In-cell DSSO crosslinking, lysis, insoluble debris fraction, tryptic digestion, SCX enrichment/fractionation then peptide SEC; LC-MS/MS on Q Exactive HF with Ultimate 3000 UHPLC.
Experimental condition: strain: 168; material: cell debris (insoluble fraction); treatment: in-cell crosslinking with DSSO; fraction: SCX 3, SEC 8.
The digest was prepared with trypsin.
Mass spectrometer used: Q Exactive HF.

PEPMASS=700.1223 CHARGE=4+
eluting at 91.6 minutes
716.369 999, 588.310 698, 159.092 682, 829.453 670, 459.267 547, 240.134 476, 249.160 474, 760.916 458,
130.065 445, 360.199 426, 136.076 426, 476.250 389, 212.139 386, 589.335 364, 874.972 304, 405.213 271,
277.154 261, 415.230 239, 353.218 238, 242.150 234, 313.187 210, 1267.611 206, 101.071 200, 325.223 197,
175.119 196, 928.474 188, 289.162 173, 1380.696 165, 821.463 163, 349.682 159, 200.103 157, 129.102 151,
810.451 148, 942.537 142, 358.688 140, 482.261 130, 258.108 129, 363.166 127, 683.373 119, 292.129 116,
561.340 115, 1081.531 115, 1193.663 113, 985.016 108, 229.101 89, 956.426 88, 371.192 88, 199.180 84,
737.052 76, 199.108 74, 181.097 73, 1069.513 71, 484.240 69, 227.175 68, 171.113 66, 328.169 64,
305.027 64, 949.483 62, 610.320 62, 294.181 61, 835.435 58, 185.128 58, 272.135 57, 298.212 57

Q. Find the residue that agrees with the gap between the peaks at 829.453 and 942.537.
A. Gap of 113.084 observed, consistent with residue mass 113.084 for leucine or isoleucine (L/I).

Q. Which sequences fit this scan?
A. LYQALPTLGDAKPDWWIIQEVANR
How sure: very strong

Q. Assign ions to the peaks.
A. 101.07 Imm-Q; 136.08 Imm-Y; 159.09 Imm-W; 171.11 int(LG); 175.12 y1+; 181.10 int(PT-H2O); 185.13 int(AL); 199.11 int(PT); 199.18 int(II-CO); 200.10 int(QA); 227.18 int(II); 242.15 int(IQ); 249.16 a2+; 258.11 int(QE); 272.14 y2-NH3+; 277.15 b2+; 289.16 y2+; 292.13 int(YQ); 313.19 int(QAL); 349.68 y6-H2O++; 358.69 y6++; 360.20 y3+; 363.17 int(YQA); 371.19 int(IQE); 405.21 b3+; 415.23 y7++; 459.27 y4+; 476.25 b4+; 484.24 int(PTLGD); 561.34 a5+; 588.31 y5+; 589.34 b5+; 716.37 y6+; 737.05 y19+++; 829.45 y7+; 835.44 b15++; 928.47 b16++; 942.54 y8+; 949.48 y16++; 985.02 b17++

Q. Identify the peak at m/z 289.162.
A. m/z 289.162 is assigned as y2+, that is, the last 2 residues (NR), charge 1+.

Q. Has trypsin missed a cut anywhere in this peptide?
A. None were missed.